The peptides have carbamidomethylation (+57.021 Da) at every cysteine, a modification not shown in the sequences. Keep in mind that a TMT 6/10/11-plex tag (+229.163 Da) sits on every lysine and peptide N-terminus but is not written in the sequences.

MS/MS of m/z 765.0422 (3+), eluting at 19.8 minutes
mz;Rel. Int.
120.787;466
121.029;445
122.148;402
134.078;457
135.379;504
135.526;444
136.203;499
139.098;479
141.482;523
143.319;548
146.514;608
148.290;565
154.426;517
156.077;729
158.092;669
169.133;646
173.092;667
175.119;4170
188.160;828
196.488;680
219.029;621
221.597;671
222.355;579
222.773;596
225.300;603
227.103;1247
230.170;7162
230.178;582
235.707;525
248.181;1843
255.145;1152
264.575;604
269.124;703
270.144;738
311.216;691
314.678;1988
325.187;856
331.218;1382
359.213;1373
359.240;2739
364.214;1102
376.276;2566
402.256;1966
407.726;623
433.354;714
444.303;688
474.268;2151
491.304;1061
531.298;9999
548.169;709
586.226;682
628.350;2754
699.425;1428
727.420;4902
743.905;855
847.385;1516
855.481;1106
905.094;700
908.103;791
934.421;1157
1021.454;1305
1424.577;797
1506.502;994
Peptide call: TAEPVQASSTASSGNSDDAIR
Posterior probability: 0.99
Modified residues: only the fixed ones | Calculated mass: 2292.1033 Da | Precursor error: +0.7 ppm | Matched intensity: 57% | Cleavages seen: 12 of 20
Assignments: y1+ = 175.119 | y3+ = 359.240 | y4+ = 474.268 | y8+ = 847.385 | y9+ = 934.421 | y10+ = 1021.454 | b1+ = 331.218 | b2+ = 402.256 | b3+ = 531.298 | b4+ = 628.350 | b5+ = 727.420 | b6+ = 855.481 | y1-NH3+ = 158.092 | a5+ = 699.425 | int(TA) = 173.092 | int(EP) = 227.103 | int(PVQ) = 325.187 | tag ion = 230.170

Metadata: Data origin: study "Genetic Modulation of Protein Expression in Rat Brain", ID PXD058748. Species: Rattus norvegicus. Conditions of this sample: material: whole brain. The protein sample was treated with trypsin for digestion. Mass spectrometer: Orbitrap Fusion. Fragmentation method: HCD.